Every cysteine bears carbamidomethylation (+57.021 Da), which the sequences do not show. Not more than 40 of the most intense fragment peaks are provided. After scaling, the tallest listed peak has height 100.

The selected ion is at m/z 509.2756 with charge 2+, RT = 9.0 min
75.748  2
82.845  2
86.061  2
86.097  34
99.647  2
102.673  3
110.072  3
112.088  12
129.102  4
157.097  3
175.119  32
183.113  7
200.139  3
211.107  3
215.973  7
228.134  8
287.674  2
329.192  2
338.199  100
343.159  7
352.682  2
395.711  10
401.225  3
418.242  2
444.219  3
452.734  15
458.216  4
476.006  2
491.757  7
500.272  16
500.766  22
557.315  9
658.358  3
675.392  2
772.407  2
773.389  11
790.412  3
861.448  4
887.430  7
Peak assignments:
m/z 175.119: y1
m/z 287.674: y5 2+
m/z 675.392: y6
m/z 338.199: y6 2+
m/z 790.412: y7
m/z 395.711: y7 2+
m/z 452.734: y8 2+
m/z 228.134: b2
m/z 343.159: b3
m/z 401.225: y3-NH3
m/z 557.315: y5-NH3
m/z 658.358: y6-NH3
m/z 329.192: y6-H2O 2+
m/z 772.407: y7-H2O
m/z 773.389: y7-NH3
m/z 887.430: y8-NH3
m/z 444.219: y8-NH3 2+
m/z 211.107: b2-NH3
m/z 200.139: a2
m/z 500.272: p-H2O 2+
m/z 500.766: p-NH3 2+
m/z 129.102: internal GV-CO
m/z 157.097: internal GV
m/z 86.097: imm L/I
m/z 112.088: imm R-NH3
First choice: LNDTGVSRR (prob. 0.99)
Chemical formula: C40H72N16O15; Calculated mass: 1016.5363 Da; Mass error: +0.3 ppm; Bond coverage: 5 of 8; Measured neutral mass: 1016.537 Da

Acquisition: Origin (species): Frankia alni ACN14a. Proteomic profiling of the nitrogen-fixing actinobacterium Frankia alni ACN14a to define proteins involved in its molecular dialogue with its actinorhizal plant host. Sample details: strain: ACN14a. The enzyme used for digestion was trypsin. Source instrument: Q Exactive.